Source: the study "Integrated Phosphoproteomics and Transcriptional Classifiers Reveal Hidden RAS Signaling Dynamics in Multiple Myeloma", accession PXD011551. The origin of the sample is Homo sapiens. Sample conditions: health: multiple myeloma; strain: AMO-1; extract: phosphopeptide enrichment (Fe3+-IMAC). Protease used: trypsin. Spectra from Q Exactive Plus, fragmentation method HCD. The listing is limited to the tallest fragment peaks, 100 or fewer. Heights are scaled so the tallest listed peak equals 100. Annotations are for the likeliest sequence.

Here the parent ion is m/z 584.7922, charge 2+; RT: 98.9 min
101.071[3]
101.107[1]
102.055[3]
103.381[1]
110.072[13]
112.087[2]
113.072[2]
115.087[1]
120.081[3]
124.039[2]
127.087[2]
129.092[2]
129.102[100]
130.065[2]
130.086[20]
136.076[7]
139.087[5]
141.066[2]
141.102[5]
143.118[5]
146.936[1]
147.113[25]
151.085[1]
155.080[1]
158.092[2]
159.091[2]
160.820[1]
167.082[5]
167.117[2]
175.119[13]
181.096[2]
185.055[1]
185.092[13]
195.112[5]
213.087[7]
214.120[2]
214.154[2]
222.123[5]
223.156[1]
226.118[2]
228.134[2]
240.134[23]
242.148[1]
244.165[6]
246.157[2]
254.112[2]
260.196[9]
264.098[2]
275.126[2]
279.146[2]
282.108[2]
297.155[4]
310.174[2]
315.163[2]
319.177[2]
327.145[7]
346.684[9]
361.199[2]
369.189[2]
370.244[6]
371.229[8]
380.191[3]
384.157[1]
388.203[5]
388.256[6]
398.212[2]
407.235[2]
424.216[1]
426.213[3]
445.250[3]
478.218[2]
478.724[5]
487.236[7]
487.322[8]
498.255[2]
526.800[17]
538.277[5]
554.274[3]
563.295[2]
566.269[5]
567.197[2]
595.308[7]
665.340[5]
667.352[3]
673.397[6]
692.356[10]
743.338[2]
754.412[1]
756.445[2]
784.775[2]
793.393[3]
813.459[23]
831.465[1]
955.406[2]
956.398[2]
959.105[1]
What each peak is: Q immonium = 101.07, K immonium = 101.11, a1 = 102.06, y1-H2O = 129.10, y1-NH3 = 130.09, y1 = 147.11, W immonium = 159.09, b2-H2O = 240.13, y4++ = 244.17, y2 = 260.20, b3-H2O = 297.16, b3 = 315.16, y3-H2O = 370.24, y3-NH3 = 371.23, y3 = 388.26, y7-H3PO4++ = 407.24, y4 = 487.32, y5 = 673.40, y6-H3PO4 = 756.45, y7-H3PO4 = 813.46
Rank 1: EKGT[+79.9663]WVQLK (99%)
PTMs: phosphorylation on T4
Chemical formula: C50H82N13O17P
Mass error: +0.8 ppm
Explained intensity: 49%
Neutral mass: 1167.570 Da